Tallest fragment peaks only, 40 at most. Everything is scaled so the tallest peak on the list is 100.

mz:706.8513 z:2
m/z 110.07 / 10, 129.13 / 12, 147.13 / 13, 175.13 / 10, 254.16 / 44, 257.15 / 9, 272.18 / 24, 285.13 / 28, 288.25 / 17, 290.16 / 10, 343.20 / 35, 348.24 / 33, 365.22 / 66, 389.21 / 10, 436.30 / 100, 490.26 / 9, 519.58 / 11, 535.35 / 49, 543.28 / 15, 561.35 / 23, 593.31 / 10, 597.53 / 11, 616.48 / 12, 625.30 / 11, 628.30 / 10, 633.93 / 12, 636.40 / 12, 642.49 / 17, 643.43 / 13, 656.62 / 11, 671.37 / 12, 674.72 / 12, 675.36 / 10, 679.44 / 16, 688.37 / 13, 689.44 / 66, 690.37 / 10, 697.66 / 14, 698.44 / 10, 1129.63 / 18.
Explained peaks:
- 175.13: y1 +R
- 343.20: y3 +PA
- 625.30: y7
- 436.30: y9 2+ +M[Oxidation]V
- 656.62: y14 2+
- 689.44: b7
- 671.37: b7-H2O
- 697.66: p-H2O 2+
- 690.37: b7 13C
Hits: {"TPAQGSM[Oxidation]VGGPAPAR": "50%", "QKHSSSSGAEAAPR": "10%", "something unlisted": "40%"}
More than one sequence is compatible with the scan.

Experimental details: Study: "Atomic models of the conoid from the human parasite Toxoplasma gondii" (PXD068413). Species sampled: Toxoplasma gondii. Cryo-EM structures of the Toxoplasma gondii conoid complexes were determined and conoid proteins identified. Proteomics of isolated conoid preparations (gel-separated, pooled sections) supported protein identification; a single run is deposited. The proteins were cleaved with trypsin. Data acquired on Orbitrap Eclipse. The fragment scans are low resolution (about ±0.5 m/z).